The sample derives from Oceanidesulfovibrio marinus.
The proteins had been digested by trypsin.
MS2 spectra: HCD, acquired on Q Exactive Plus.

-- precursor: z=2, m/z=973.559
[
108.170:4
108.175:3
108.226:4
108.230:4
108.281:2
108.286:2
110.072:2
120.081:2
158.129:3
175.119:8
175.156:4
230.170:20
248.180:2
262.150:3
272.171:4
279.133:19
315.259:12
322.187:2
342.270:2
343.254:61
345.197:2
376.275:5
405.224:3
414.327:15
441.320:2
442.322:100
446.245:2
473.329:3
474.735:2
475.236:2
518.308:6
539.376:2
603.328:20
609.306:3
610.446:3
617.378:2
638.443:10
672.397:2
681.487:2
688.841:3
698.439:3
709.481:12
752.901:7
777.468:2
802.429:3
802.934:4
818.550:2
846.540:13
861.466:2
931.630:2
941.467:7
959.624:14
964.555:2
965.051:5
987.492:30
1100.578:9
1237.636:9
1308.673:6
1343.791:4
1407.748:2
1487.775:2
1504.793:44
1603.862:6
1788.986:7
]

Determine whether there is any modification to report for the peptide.
Yes, specifically a TMT 6/10/11-plex tag on the N-terminus.

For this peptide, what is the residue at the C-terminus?
Residue: arginine (R).

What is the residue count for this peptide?
Residues: 16.

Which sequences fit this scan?
[TMT6plex]-LVPVAHLPTGEPIMSR (0.99)

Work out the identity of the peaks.
m/z 442.322: b2
m/z 343.254: b1
m/z 1504.793: y14
m/z 987.492: y9
m/z 230.170: whole tag
m/z 603.328: y5
m/z 414.327: a2
m/z 959.624: b7
m/z 846.540: b6
m/z 315.259: a1
m/z 709.481: b5
m/z 638.443: b4
m/z 1237.636: y11
m/z 1100.578: y10
m/z 175.119: y1
m/z 752.901: y14 2+
m/z 1308.673: y12
m/z 1603.862: y15
m/z 518.308: int. PVAHL
m/z 965.051: prec-NH3 2+
m/z 802.934: y15 2+ iso1
m/z 1343.791: b11
m/z 405.224: int. PVAH
m/z 802.429: y15 2+
m/z 262.150: y2
m/z 610.446: a4
m/z 964.555: prec-H2O 2+
m/z 818.550: a6
m/z 1487.775: y14-NH3
m/z 110.072: immonium H
m/z 931.630: a7
m/z 539.376: b3
m/z 322.187: int. AHL
m/z 681.487: a5
m/z 672.397: b11 2+
m/z 1407.748: y13
m/z 777.468: b13 2+

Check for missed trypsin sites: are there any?
None.

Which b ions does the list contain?
b1, b2, b3, b4, b5, b6, b7, b11 and b13.